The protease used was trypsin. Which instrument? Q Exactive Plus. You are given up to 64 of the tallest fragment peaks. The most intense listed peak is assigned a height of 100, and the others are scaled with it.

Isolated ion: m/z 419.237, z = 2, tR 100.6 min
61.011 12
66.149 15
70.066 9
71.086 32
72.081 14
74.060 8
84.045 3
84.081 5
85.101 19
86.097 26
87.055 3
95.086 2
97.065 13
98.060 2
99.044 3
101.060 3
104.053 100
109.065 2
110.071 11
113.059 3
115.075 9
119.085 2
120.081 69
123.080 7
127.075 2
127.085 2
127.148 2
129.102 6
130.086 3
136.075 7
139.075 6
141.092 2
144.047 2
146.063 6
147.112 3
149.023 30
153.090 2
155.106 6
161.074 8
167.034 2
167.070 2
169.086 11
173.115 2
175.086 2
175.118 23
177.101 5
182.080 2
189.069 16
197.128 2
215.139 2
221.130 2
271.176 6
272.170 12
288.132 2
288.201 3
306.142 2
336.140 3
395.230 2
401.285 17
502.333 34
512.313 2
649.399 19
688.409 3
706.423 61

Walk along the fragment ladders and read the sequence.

For precursor m/z 419.237 and charge 2+: neutral mass 836.459 Da.

y series from the C-terminal end, starting value H2O + H+ (19.018):
y1 175.118: +156.100 = R
y2 288.201: +113.083 = L/I
y3 401.285: +113.084 = L/I
y4 502.333: +101.048 = T
y5 649.399: +147.066 = F
y6 706.423: +57.024 = G
Between the last y ion and the whole peptide (MH+): 131.04 = M

b series from the N-terminal end, starting value H+ (1.007):
b2 189.069: +188.062 = tentatively G + M, or S + T, order unknown
b3 336.140: +147.071 = F

With a calculated mass of 836.458 Da, MGFTILR is the matched peptide. Telling L from I takes more than these masses.

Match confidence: high, 99%
Annotation:
immonium T	74.060
immonium L/I	86.097
immonium M	104.053
immonium F	120.081
a_2	161.074
y_1	175.118
b_2	189.069
TI-18 internal	197.128
TI internal	215.139
y_2-17	271.176
GFT-18 internal	288.132
y_2	288.201
GFT internal	306.142
b_3	336.140
y_3	401.285
y_4	502.333
y_5	649.399
y_6-18	688.409
y_6	706.423